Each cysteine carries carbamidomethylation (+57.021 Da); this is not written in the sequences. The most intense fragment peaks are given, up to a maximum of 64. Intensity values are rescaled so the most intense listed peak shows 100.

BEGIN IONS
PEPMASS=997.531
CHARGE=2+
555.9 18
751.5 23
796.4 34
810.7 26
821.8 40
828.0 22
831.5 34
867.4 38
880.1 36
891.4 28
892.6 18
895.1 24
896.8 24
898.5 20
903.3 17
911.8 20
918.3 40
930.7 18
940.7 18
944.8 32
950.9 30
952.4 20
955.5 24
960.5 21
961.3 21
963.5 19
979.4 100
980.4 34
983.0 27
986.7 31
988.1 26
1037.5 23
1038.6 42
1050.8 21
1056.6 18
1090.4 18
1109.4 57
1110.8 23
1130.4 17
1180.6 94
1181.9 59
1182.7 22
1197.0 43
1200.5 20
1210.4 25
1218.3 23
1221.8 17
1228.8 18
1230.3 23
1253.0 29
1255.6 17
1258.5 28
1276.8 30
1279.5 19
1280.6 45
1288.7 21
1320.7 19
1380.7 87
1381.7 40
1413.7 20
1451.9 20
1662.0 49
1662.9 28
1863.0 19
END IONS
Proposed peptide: GM[Oxidation]GAPLATVAAFNAVLFTAR
Conf.: 0.98
Mods: oxidation on M2; Formula: C90H144N24O25S; Calculated mass: 1993.0455 Da; Explained intensity: 33%; Protein: Mitochondrial carnitine/acylcarnitine carrier-like protein (KP509_30G033000, A0A8T2R3E1); Neutral mass: 1993.047 Da; Residues whose order the peaks leave open: G1-A4, P5-L6, N13-A14, V15-R20
Fragment annotation: b9-H2O at 796.4, y16++ at 831.5, b10-H2O or y17++ at 867.4, y8 at 891.4, y8 iso1 at 892.6, y9 at 1038.6, y10 at 1109.4, y11 at 1180.6, b13-NH3 at 1200.5, y12 at 1279.5, b14 at 1288.7, y13 at 1380.7, y13 iso1 at 1381.7, y14 at 1451.9, y16 at 1662.0, y16 iso1 at 1662.9

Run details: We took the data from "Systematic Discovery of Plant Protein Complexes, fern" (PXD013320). The analysed material came from Ceratopteris richardii. The sample: run type: fraction series; material: frond extract; extract: native extract, size exclusion chromatography. The peptides result from digestion with trypsin. Mass spectrometer used: Orbitrap Fusion. Low-resolution MS/MS; allow 0.5 m/z on fragment masses.